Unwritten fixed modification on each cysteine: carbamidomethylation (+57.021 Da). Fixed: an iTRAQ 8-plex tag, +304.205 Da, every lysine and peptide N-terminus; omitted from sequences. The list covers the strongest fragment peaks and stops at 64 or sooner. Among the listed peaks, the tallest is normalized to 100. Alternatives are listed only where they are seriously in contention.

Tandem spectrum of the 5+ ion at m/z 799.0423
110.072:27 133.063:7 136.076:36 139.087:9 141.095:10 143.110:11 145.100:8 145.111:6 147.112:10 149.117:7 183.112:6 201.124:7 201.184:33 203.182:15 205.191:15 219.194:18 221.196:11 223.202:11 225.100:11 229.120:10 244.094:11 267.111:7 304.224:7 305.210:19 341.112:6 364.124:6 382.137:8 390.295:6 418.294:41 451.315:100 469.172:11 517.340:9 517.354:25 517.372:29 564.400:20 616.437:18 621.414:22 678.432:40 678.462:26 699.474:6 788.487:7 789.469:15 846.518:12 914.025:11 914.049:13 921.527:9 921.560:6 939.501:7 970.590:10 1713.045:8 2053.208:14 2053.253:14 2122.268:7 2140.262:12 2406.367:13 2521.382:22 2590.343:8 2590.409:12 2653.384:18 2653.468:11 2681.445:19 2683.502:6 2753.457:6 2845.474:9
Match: LVVTEVATRPLTQNLLSHEDCYILDQGGLK
Estimated probability: 99%
Could also be: none close
Calculated mass: 3990.1710 Da | Error: +1.0 ppm | Share of listed intensity explained: 58% | Backbone bonds with an ion: 17 of 29 | Protein: Villin-1 (VIL1, A0ABI7YPH3) | Taxon: Felis catus
Marked peaks: imm. H (110.072) | imm. Y (136.076) | int(VT-H2O) (183.112) | int(VT) (201.124) | int(DQ) (244.094) | intact tag (305.210) | int(HED-H2O) (364.124) | int(HED) (382.137) | a1+ (390.295) | b1+ (418.294) | y1+ (451.315) | b2+ (517.372) | y2+ (564.400) | b3+ (616.437) | y3+ (621.414) | y4+ (678.432) | b4-H2O+ (699.474) | y5-NH3+ (789.469) | b5+ (846.518) | b14++ (914.025) | y6+ (921.527) | b15++ (970.590) | b13+ (1713.045) | b16+ (2053.253) | b17-H2O+ (2122.268) | b17+ (2140.262) | b19+ (2406.367) | b20+ (2521.382) | b21+ (2681.445)

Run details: Species of origin: Felis catus. Sample details: time: 7 days post-infection. Enzyme used for proteolysis: trypsin. Measured on TripleTOF 5600.